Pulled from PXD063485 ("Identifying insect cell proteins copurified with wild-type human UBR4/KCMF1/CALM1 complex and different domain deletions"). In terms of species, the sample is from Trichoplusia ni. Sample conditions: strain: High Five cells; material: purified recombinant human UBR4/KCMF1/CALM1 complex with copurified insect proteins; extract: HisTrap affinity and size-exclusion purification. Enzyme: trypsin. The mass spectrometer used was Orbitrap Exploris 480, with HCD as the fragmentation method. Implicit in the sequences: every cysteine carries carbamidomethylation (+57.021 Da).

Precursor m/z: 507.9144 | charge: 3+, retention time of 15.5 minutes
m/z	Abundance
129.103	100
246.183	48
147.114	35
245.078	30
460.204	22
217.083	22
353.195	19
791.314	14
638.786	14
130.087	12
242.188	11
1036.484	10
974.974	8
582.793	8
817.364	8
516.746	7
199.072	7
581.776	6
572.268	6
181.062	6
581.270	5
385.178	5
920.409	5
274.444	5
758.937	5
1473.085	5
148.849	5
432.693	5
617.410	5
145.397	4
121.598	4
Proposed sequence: DEIKSEDTKDDVK (0.99)
PTMs: none
Monoisotopic mass: 1520.7206 Da
Error: +0.5 ppm
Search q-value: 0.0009
Observed mass: 1520.721 Da
Order taken from the database: D1-E2, S5-D7, T8-D10
Ions assigned: 129.103 is y1-H2O, 130.087 is y1-NH3, 147.114 is y1, 217.083 is a2, 242.188 is internal-IK, 245.078 is b2, 246.183 is y2, 353.195 is y6^2, 460.204 is internal-KSED, 572.268 is b10-H2O^2, 581.270 is b10^2, 581.776 is b10^2+i, 582.793 is y10^2, 638.786 is b11^2, 817.364 is b7, 1036.484 is y9